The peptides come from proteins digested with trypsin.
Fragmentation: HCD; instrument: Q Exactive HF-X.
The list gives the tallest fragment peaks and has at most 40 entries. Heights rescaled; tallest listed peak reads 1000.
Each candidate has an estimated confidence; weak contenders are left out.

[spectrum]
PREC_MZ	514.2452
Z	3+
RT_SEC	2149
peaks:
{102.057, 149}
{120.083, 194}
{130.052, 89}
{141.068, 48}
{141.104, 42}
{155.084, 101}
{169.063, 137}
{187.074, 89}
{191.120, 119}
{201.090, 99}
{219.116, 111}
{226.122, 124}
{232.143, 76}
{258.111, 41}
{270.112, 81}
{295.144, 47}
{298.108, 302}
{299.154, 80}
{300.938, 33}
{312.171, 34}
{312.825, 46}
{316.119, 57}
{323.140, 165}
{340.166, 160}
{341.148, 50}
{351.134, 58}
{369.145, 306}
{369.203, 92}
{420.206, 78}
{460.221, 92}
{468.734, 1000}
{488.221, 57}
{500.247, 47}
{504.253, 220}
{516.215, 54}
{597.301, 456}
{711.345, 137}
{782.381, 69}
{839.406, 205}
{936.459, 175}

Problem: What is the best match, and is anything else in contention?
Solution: EGEAFAPGANPMHGR
Conf.: 0.99

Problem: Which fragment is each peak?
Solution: a1 102.057 | imm(F) 120.083 | internal-PG 155.084 | b2-H2O 169.063 | b2 187.074 | internal-AF-CO 191.120 | internal-EA 201.090 | internal-AF 219.116 | internal-APG 226.122 | y2 232.143 | internal-GEA 258.111 | b3-H2O 298.108 | y5++ 299.154 | b3 316.119 | internal-PGAN 340.166 | b4-H2O 369.145 | y3 369.203 | y8++ 420.206 | y9-NH3++ 460.221 | y9++ 468.734 | y4 500.247 | y10++ 504.253 | b5-H2O 516.215 | y5 597.301 | y6 711.345 | y7 782.381 | y8 839.406 | y9 936.459

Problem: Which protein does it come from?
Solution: Formate acetyltransferase (pflB, A0A2X0QM41, Brochothrix thermosphacta), residues 626 to 640 (other genes whose proteins hold it: 1).

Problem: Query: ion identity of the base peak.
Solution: That peak, m/z 468.734, is y9++: the last 9 residues (PGANPMHGR), charge 2+.

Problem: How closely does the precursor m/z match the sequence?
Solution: Computed m/z 514.2369, giving +16.1 ppm error.

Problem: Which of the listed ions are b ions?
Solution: b2 and b3.